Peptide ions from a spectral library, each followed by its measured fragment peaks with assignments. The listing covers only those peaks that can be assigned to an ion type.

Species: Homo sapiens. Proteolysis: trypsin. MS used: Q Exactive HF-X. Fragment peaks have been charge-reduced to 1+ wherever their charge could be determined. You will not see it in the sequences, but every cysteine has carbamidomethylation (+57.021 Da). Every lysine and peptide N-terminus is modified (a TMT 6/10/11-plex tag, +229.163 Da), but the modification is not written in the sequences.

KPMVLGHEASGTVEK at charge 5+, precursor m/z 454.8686
102.055	15	imm E
104.053	1	imm M
110.072	49	imm H
159.077	2	AS internal
167.093	3	GH-28 internal
195.088	2	GH internal
201.088	1	EA internal
230.171	25	tag ion
244.158	8	y2-18^2+
267.109	1	HE internal
359.250	2	y1-17
376.277	53	y1
487.309	14	y2-18
505.320	47	y2
559.435	8	a1
587.430	12	b1
604.390	2	y3
787.527	3	a3
886.597	7	a4
914.591	18	b4
999.683	2	a5
1027.676	19	b5
1056.702	1	a6
1084.698	100	b6
1193.762	42	a7
1221.758	49	b7
1322.806	13	a8
1332.788	2	b8-18
1350.800	51	b8
1403.828	2	b9-18
1421.838	23	b9
1480.875	3	a10
1490.859	14	b10-18
1508.870	6	b10
1547.880	10	b11-18
1565.892	10	b11
1648.928	11	b12-18
Match confidence: 99%